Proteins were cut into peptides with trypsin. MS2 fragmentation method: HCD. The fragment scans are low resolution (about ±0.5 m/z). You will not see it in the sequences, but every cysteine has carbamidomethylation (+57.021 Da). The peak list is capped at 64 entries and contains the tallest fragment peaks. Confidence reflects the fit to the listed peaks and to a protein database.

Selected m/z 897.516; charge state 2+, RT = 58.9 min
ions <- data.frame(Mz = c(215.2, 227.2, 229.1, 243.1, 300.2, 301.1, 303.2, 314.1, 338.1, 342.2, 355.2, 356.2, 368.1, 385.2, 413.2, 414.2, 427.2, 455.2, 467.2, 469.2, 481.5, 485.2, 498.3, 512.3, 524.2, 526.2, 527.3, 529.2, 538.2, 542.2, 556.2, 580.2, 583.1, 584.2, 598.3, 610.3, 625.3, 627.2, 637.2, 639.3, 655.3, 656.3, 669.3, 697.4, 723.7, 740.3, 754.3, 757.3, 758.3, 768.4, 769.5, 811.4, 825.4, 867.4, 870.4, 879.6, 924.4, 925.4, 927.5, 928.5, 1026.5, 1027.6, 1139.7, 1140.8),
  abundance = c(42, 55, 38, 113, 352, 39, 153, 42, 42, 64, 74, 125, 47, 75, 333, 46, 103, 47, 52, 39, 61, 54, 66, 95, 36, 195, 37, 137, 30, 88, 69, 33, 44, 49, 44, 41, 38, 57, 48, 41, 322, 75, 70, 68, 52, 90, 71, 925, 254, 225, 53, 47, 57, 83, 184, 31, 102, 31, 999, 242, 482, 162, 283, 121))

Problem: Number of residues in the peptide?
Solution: Its length is 16 residues.

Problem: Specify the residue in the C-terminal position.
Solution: R (arginine).

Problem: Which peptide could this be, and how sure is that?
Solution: AVELLELVGIPMPEKR
Conf.: secure
Alternatives: none found

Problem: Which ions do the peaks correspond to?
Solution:
y(8) 927.5
y(6) 757.3
y(9) 1026.5
b(3) 300.2
b(4) 413.2
b(6) 655.3
y(10) 1139.7
y(6) M+1 758.3
y(8) M+1 928.5
b(7) 768.4
b(5) 526.2
y(7) 870.4
y(9) M+1 1027.6
y(2) 303.2
y(4) 529.2
y(10) M+1 1140.8
b(9) 924.4
y(4)-17 512.3
a(7) or y(6)-17 740.3
b(8) 867.4
b(6) M+1 656.3
a(4) 385.2
a(5) 498.3
a(6) 627.2
b(7) M+1 769.5
b(6)-18 637.2
b(5) M+1 527.3
b(9) M+1 925.4

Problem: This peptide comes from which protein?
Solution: Oligopeptide transport ATP-binding protein OppD (oppD, P24136), residues 136 to 151.

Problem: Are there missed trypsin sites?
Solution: After K15; 1 in total.